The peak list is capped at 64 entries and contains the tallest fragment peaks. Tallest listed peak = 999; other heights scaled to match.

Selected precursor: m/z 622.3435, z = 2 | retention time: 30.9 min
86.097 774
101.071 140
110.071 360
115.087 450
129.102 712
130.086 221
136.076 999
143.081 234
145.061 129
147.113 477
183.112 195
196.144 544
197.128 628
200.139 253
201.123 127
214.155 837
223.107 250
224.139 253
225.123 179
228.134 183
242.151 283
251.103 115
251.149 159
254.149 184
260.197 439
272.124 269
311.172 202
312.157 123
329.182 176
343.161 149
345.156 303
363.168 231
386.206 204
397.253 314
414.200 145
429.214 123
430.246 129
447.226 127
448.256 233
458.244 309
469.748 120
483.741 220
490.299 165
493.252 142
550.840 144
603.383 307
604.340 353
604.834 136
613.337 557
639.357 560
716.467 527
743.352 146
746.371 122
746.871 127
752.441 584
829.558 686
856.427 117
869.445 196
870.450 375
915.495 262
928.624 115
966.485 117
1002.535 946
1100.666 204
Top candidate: QLSYLNQHLK, near certain, 99%
Calculated monoisotopic mass: 1242.6721 Da; Matched intensity: 58%; Bonds covered: 7 of 9; Order not fixed by the main ion series: Q1-L2, N6-Q7
Peak labels:
86.097 774 immonium L/I
101.071 140 a1
110.071 360 immonium H
115.087 450 unassigned
129.102 712 y1-H2O
130.086 221 y1-NH3
136.076 999 immonium Y
143.081 234 unassigned
145.061 129 unassigned
147.113 477 y1
183.112 195 internal LS-H2O
196.144 544 unassigned
197.128 628 unassigned
200.139 253 internal LN-CO
201.123 127 internal LS
214.155 837 a2
223.107 250 internal SY-CO
224.139 253 b2-H2O
225.123 179 b2-NH3
228.134 183 internal LN
242.151 283 b2
251.103 115 internal SY
251.149 159 internal HL
254.149 184 unassigned
260.197 439 y2
272.124 269 unassigned
311.172 202 b3-H2O
312.157 123 b3-NH3
329.182 176 b3
343.161 149 unassigned
345.156 303 unassigned
363.168 231 unassigned
386.206 204 unassigned
397.253 314 y3
414.200 145 unassigned
429.214 123 unassigned
430.246 129 unassigned
447.226 127 unassigned
448.256 233 unassigned
458.244 309 unassigned
469.748 120 unassigned
483.741 220 b8-H2O++
490.299 165 unassigned
493.252 142 internal LNQH
550.840 144 unassigned
603.383 307 unassigned
604.340 353 unassigned
604.834 136 unassigned
613.337 557 parent-H2O++
639.357 560 y5
716.467 527 unassigned
743.352 146 unassigned
746.371 122 unassigned
746.871 127 unassigned
752.441 584 y6
829.558 686 unassigned
856.427 117 unassigned
869.445 196 unassigned
870.450 375 unassigned
915.495 262 y7
928.624 115 unassigned
966.485 117 b8-H2O
1002.535 946 y8
1100.666 204 unassigned

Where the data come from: This one is from Maribacter sp. MAR_2009_72. Sample details: strain: MAR_2009_72 (DSM 29384); material: cells; medium: HaHa_100V with 0.3 g/L casamino acids; treatment: galactose; dose: 2 g/L; time: harvest at OD600 0.25. The protease here was trypsin. Peptides were fragmented with HCD and the spectra were recorded on Q Exactive HF.